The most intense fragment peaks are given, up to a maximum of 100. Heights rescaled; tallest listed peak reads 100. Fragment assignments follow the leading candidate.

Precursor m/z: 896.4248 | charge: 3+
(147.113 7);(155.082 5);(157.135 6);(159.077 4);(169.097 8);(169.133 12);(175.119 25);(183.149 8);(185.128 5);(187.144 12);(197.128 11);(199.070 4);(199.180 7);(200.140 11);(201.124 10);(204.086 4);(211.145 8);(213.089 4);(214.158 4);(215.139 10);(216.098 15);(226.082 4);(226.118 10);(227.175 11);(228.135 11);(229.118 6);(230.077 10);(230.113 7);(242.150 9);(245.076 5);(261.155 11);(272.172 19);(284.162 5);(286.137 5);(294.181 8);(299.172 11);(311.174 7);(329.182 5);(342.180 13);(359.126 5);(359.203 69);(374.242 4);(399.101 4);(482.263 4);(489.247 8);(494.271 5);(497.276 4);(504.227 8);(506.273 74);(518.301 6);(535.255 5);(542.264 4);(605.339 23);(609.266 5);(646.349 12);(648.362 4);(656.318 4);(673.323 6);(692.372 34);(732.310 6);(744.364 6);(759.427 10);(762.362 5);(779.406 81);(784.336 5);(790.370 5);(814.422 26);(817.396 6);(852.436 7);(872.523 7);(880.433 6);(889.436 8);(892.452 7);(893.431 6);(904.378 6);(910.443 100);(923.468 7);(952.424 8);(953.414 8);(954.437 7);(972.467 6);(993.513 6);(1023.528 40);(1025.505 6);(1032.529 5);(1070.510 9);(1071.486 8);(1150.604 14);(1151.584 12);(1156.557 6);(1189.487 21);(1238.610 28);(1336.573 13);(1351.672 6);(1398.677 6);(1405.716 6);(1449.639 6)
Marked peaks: {"175.12": "y1 +R", "359.20": "y3 +PS", "506.27": "y4 +F", "605.34": "y5 +V", "692.37": "y6 +S", "779.41": "y7 +S", "910.44": "y8 +M", "1023.53": "y9 +L", "1151.58": "y10 +Q", "1238.61": "y11 +S", "892.45": "y16 2+", "230.08": "b3 +GGD", "359.13": "b4 +E", "732.31": "b8", "904.38": "b10 +GD", "1189.49": "b13 +GLD", "1336.57": "b14 +F", "1449.64": "b15 +L", "342.18": "y3-NH3", "489.25": "y4-NH3", "893.43": "y8-NH3", "1156.56": "y22-NH3 2+", "159.08": "int TG", "201.12": "int LS", "216.10": "int SQ", "229.12": "int LD", "242.15": "int QL", "245.08": "int DE", "286.14": "int DGL", "329.18": "int LSQ"}
Interpretation: GGDESTGKGDGLDFLSQLMSSVFPSR (confidence 0.99)
PTMs: none
Molecular formula: C114H179N31O42S
Calculated mass: 2686.2545 Da
Explained intensity: 57%
Bonds covered: 16 of 25
Order taken from the database: G1-D3, S5-K8, G9-D10, G11-D13, P24-S25

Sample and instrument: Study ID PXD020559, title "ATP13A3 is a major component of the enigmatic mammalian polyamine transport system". Organism of origin: Cricetulus griseus. Peptides were produced with trypsin as the protease. Mass spectrometer used: Q Exactive HF. Charge deconvolution was applied to those fragments whose charge was readable.